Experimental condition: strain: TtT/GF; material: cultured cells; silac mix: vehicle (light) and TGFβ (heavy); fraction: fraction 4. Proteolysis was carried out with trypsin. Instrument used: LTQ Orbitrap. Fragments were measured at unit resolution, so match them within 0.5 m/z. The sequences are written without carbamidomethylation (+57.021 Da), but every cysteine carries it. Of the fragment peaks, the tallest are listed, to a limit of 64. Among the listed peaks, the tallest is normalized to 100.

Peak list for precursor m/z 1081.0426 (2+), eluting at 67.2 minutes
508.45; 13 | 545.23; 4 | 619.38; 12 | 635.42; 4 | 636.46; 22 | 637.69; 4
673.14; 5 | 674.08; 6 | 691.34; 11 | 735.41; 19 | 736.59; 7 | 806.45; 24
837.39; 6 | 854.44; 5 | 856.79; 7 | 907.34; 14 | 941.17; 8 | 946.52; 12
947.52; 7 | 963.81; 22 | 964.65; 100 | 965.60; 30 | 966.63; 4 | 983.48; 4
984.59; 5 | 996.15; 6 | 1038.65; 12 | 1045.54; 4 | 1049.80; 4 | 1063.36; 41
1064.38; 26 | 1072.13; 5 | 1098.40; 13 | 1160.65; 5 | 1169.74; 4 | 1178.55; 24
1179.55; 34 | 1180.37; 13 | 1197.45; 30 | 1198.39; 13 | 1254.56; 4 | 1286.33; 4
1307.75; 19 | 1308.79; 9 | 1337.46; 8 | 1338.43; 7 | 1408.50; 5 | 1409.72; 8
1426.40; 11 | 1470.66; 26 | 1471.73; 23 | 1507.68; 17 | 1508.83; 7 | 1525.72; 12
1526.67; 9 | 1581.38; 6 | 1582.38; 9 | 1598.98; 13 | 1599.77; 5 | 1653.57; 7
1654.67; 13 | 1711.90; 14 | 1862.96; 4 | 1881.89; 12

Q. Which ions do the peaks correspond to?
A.
y4: 508.45
y5 +Q: 636.46
y6 +V: 735.41
y7 +A: 806.45
y8 +T: 907.34
y9 +G: 964.65
y10 +V: 1063.36
y11 +D: 1178.55
y12 +E: 1307.75
y13 +Y: 1470.66
y14 +Q: 1598.98
y15 +L: 1711.90
b7: 691.34
b8 +Y: 854.44
b9 +E: 983.48
b10 +D: 1098.40
b11 +V: 1197.45
b12 +G: 1254.56
b14 +TA: 1426.40
b15 +V: 1525.72
b16 +Q: 1653.57
y5-17: 619.38
y9-18: 946.52
y10-18: 1045.54
y11-18: 1160.65
b6-18: 545.23
b7-18: 673.14
b8-17: 837.39
b11-18: 1179.55
b13-18: 1337.46
b14-18: 1408.50
b14-17: 1409.72
b15-18: 1507.68
b18-18: 1862.96
prec-18(2+): 1072.13
y6 iso1: 736.59
y9 iso1: 965.60
y10 iso1: 1064.38
b11-18 iso1: 1180.37
b11 iso1: 1198.39
y12 iso1: 1308.79
y13 iso1: 1471.73
b15-18 iso1: 1508.83
b15 iso1: 1526.67

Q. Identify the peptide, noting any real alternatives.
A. YAGSALQYEDVGTAVQNLQK[+6.0201] (0.99)

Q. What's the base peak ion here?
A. Identity of m/z 964.65: y9 - the last 9 residues (GTAVQNLQK), charge 1+.